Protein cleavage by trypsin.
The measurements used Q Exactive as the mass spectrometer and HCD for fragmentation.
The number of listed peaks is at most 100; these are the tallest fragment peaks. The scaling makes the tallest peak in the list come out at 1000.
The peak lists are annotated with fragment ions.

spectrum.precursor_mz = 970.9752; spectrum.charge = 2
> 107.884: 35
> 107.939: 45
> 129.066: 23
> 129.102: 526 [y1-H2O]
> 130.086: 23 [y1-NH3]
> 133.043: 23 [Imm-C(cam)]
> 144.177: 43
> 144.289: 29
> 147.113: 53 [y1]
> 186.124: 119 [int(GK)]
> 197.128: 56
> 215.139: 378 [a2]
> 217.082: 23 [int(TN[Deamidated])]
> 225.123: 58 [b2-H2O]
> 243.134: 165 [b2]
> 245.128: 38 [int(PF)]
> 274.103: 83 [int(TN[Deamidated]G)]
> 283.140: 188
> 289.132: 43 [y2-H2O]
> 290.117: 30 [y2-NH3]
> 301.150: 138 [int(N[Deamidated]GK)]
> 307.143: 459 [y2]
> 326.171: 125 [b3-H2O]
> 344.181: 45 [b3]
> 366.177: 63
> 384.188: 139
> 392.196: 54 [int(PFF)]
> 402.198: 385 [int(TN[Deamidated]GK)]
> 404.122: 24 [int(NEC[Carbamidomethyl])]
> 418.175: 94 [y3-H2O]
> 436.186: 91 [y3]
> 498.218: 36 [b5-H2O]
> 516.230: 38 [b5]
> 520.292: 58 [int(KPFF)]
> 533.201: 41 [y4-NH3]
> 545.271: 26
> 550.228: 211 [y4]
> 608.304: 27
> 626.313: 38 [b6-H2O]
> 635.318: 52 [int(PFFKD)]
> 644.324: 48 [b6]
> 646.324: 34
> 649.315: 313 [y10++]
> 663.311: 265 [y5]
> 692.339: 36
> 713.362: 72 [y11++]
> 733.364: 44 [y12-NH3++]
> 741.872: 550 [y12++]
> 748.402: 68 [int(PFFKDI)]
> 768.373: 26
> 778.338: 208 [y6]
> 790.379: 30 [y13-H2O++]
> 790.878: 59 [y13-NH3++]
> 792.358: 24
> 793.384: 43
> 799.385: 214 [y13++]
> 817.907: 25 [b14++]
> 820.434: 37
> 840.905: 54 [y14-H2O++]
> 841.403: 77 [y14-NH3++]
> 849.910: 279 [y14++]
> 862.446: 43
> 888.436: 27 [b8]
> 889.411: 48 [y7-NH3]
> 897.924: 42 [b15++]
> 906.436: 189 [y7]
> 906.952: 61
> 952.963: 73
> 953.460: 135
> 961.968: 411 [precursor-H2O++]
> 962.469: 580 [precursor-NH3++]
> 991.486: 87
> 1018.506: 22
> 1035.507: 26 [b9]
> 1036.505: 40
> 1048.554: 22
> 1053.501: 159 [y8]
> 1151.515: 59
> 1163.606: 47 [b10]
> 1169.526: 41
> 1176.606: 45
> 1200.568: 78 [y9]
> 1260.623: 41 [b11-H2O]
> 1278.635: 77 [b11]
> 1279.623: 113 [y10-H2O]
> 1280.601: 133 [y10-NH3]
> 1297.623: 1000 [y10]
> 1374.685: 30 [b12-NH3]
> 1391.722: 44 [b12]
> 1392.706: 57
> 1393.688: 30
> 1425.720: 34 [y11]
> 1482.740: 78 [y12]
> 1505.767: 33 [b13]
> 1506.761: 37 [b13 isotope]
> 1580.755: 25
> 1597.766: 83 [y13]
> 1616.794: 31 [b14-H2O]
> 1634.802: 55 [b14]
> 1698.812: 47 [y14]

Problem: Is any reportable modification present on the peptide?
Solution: Yes: deamidation on N4 and carbamidomethylation on C15.

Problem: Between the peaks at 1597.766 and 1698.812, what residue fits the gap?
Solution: With a residue mass of 101.048, threonine (T) matches the gap of 101.046.

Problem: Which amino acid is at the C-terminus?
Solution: Lysine (K)

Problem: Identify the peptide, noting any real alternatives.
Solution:
  EITN[Deamidated]GKPFFKDINEC[Carbamidomethyl]K (0.99)

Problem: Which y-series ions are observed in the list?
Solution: y1, y2, y3, y4, y5, y6, y7, y8, y9, y10, y11, y12, y13 and y14.

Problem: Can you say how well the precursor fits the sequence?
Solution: Calculated m/z 970.9748 implies an error of +0.5 ppm.

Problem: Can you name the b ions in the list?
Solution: b2, b3, b5, b6, b8, b9, b10, b11, b12, b13, b14 and b15.